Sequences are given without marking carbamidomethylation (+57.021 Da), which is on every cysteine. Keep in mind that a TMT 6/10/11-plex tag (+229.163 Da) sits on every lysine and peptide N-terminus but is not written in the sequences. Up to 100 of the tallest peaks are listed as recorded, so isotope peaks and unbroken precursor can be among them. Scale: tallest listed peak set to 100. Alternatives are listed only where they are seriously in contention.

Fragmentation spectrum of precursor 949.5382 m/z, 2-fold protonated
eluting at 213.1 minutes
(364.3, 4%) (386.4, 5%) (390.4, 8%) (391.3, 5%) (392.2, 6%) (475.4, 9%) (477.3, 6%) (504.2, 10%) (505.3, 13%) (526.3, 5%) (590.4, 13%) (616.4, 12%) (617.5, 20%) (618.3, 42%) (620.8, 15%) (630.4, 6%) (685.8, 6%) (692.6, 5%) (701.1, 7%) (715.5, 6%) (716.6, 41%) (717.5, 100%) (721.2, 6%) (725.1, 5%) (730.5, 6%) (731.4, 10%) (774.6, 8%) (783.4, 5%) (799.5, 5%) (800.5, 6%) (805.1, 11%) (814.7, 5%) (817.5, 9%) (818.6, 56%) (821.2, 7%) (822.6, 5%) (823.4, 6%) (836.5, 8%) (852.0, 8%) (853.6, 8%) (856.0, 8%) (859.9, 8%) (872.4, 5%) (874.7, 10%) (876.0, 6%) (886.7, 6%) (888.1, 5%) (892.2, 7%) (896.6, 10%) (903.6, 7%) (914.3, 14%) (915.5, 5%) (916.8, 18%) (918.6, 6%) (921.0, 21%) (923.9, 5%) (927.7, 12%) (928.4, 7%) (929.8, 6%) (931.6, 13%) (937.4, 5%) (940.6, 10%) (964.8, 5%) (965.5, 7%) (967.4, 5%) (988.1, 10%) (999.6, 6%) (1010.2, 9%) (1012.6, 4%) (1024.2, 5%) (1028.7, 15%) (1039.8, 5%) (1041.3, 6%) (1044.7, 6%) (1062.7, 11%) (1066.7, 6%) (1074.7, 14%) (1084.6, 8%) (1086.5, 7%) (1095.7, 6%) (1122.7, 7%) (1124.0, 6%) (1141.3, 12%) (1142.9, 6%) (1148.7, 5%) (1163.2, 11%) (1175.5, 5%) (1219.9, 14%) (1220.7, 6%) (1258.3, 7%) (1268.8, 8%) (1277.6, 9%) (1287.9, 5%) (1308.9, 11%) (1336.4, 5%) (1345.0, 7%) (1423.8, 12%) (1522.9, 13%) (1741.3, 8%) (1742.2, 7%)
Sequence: GVMLTTTFLDDVK
Posterior probability: 90%
PTMs: only the fixed ones; Cleavages seen: 8 of 12; Protein: Complement component C9 (C9, Q62930); Protein positions: 314-326; Neutral mass: 1897.062 Da; Residues whose order the peaks leave open: G1-V2, M3-L4, T7-F8, L9-D10
Peak assignments: b2+ at 386.4, y2+ at 475.4, y3+ at 590.4, b4+ at 630.4, b5+ at 731.4, y5-H2O+ at 800.5, y5+ at 818.6, p-H2O++ at 940.6, b8-H2O+ at 1062.7, y7+ at 1066.7, y9+ at 1268.8, b10+ at 1308.9, b11+ at 1423.8, b12+ at 1522.9

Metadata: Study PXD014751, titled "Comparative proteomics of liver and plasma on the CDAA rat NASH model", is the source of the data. The sample was prepared from Rattus norvegicus. The digestion used trypsin. Spectra were recorded on Orbitrap Fusion Lumos using CID fragmentation. Low-resolution MS/MS; allow 0.5 m/z on fragment masses.